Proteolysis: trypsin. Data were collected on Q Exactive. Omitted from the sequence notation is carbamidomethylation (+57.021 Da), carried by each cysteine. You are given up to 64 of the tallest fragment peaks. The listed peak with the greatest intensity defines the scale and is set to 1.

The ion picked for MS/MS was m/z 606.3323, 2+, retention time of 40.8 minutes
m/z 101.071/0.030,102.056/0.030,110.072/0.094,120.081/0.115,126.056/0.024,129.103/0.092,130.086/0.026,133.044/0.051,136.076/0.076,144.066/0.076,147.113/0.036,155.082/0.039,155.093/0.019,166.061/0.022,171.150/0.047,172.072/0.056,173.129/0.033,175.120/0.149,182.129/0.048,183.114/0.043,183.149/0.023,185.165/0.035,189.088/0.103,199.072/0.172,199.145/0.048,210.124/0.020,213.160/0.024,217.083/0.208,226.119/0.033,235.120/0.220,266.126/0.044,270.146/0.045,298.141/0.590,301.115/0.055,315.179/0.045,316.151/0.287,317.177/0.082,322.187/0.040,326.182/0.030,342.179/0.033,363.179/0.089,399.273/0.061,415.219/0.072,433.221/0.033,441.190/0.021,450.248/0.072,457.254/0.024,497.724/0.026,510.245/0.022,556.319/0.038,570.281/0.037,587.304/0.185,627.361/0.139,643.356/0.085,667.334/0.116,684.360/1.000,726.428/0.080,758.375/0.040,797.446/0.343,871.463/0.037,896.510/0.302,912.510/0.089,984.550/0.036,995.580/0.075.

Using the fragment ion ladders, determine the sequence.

Neutral precursor mass: 1210.650 Da, from m/z 606.3323 at charge 2+.

y series, reading in from the C-terminus, initial value water plus a proton (19.018):
y1 175.120: +156.102 = R
y2 322.187: +147.067 = F
y3 450.248: +128.061 = Q
y4 587.304: +137.056 = H
y5 684.360: +97.056 = P
y6 797.446: +113.086 = L/I
y7 896.510: +99.064 = V
y8 995.580: +99.070 = V
Spacing between the final y ion and MH+: 216.08 = possibly D + T, or E + S (order not shown)

Take a proton (1.007) as the start and read the b series from the N-terminus:
b2 217.083: +216.076 = possibly D + T, or E + S (order not shown)
b3 316.151: +99.068 = V
b4 415.219: +99.068 = V

What the steps support is [gap 216.076]VVLPHQFR; they leave the rest open. Any L could be I.

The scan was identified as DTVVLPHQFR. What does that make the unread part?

216.076: DT, 216.075 by calculation
The whole peptide comes to 1210.646 Da, against 1210.650 measured.

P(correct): 0.99
Marked peaks: 175.120 is y(1), 322.187 is y(2), 450.248 is y(3), 587.304 is y(4), 684.360 is y(5), 797.446 is y(6), 896.510 is y(7), 995.580 is y(8), 217.083 is b(2), 316.151 is b(3), 415.219 is b(4), 433.221 is y(3)-17, 570.281 is y(4)-17, 667.334 is y(5)-17, 199.072 is b(2)-18, 298.141 is b(3)-18, 189.088 is a(2), 171.150 is internal-VV-28, 185.165 is internal-VL-28, 199.145 is internal-VV, 213.160 is internal-VL, 235.120 is internal-PH, 266.126 is internal-HQ, 363.179 is internal-PHQ, 510.245 is internal-PHQF, 101.071 is imm Q, 110.072 is imm H, 120.081 is imm F